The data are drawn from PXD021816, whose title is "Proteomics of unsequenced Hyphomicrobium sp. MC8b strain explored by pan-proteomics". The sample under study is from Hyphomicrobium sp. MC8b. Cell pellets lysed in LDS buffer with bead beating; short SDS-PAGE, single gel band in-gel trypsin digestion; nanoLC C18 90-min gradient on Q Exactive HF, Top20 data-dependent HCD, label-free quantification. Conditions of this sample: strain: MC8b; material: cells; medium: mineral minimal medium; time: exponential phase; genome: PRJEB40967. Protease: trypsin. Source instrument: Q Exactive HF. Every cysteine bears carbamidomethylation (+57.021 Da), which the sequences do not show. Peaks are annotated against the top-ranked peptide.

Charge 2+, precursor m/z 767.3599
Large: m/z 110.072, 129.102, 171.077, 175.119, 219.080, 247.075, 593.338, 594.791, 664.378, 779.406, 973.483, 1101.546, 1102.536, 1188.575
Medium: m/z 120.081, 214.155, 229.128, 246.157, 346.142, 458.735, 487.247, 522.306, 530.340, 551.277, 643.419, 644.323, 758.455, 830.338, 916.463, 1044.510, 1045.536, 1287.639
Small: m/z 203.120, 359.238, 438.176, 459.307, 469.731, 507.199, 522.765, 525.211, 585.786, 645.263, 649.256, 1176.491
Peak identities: 110.072: immonium H, 175.119: y1, 219.080: a2, 229.128: y2-NH3, 246.157: y2, 247.075: b2, 346.142: b3, 359.238: y3, 458.735: y8^2, 487.247: y9^2, 522.306: y4, 522.765: y10^2, 551.277: y11^2, 585.786: y12-H2O^2, 593.338: y5, 594.791: y12^2, 644.323: y13^2, 664.378: y6, 779.406: y7, 916.463: y8, 973.483: y9, 1044.510: y10, 1101.546: y11, 1188.575: y12, 1287.639: y13
Match: DMVSGAGHDAAYIAR
Assignment confidence: confident, 99%
Theoretical neutral mass: 1532.7042 Da | Precursor error: +0.7 ppm | Explained intensity: 82% | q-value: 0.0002 | From protein: N-carbamoyl-L-amino-acid hydrolase (SAMN04488557_2305, A0A1I7NIA1) | Precursor neutral mass: 1532.705 Da | Stretches of unproven order: D1-M2